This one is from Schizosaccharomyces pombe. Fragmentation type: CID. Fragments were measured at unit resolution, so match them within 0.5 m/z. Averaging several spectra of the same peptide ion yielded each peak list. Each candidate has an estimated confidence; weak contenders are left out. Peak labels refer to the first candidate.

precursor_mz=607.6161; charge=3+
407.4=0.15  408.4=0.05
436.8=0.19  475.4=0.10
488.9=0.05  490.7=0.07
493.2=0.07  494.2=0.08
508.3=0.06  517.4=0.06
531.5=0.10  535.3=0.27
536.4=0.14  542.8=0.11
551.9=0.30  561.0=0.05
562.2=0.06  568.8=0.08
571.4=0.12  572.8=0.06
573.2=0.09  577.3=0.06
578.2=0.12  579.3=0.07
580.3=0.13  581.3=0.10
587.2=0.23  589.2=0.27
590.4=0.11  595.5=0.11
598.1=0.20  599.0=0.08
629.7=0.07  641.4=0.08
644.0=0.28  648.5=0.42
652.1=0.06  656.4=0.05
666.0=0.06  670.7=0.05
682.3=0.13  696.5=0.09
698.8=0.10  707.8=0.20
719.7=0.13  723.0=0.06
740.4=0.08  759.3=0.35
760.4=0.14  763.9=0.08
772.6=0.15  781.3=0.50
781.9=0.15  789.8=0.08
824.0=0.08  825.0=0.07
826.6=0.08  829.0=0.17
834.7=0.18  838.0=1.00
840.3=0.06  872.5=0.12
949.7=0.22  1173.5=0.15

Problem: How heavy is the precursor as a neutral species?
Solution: Computed: 1819.826 Da. Method: (m/z − 1.00728) × 3.

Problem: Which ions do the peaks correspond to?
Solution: 407.4 y(3) +FLK | 535.3 y(4) +Q | 648.5 y(5) +L | 719.7 y(6) +A | 834.7 y(7) +D | 949.7 y(8) +D | 475.4 y(8)^2+ | 759.3 b(6) | 872.5 b(7) +I | 436.8 b(7)^2+ | 494.2 b(8)^2+ +D | 551.9 b(9)^2+ +D | 1173.5 b(10) +A | 587.2 b(10)^2+ | 644.0 b(11)^2+ +L | 707.8 b(12)^2+ +Q | 781.3 b(13)^2+ +F | 838.0 b(14)^2+ +L | 517.4 y(4)-H2O | 542.8 b(9)-H2O^2+ | 772.6 b(13)-H2O^2+ | 829.0 b(14)-H2O^2+ | 408.4 y(3) iso1 | 760.4 b(6) iso1

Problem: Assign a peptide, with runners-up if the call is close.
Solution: DHDEFDIDDALQFLK
Probability: 0.99
Alternative assignments: nothing close

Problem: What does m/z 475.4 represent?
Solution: The identity of the m/z 475.4 peak is y(8)^2+: the last 8 residues (DDALQFLK), charge 2+.